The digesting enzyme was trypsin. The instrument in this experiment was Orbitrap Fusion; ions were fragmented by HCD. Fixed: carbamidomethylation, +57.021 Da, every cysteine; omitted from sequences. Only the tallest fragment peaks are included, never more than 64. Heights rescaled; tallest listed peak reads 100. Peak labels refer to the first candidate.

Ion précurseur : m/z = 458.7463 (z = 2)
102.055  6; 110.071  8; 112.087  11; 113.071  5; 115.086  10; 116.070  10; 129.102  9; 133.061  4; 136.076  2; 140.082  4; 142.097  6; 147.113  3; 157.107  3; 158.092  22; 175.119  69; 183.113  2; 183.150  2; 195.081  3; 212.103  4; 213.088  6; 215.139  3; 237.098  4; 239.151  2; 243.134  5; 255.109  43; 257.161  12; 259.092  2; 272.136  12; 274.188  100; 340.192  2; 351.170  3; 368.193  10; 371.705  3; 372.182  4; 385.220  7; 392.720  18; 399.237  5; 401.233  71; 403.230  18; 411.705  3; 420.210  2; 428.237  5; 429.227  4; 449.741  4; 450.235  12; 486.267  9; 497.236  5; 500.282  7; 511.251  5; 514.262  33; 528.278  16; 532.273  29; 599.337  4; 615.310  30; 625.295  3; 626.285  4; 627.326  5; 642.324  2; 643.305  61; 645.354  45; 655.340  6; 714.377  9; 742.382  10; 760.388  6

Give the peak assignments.
y2 (274.19), y6++ (401.23), y1 (175.12), b5 (643.31), y5 (645.35), b2-NH3 (255.11), b4 (514.26), a5 (615.31), y4 (532.27), y1-NH3 (158.09), y6-NH3++ (392.72), y3 (403.23), internal RLEE (528.28), y2-NH3 (257.16), b2 (272.14), parent-NH3++ (450.24), imm(R-NH3) (112.09), b3-NH3 (368.19), a4 (486.27), b3 (385.22), imm(E) (102.06), internal RLE (399.24), b4-NH3 (497.24), internal LE (243.13), b5-NH3 (626.29), parent-H2O++ (449.74), y1-H2O (157.11), internal LE-CO (215.14), b5-H2O (625.30), internal EE (259.09)

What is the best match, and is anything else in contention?
DRLEEVR
Confidence: secure, 99%

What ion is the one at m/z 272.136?
It is b2 at m/z 272.136: the first 2 residues (DR), charge 1+.

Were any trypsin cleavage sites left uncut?
Cleavage was missed after R2, for a total of 1.

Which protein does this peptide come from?
Apolipoprotein E (Apoe, P08226), residues 237 to 243.

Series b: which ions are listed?
b2, b3, b4 and b5.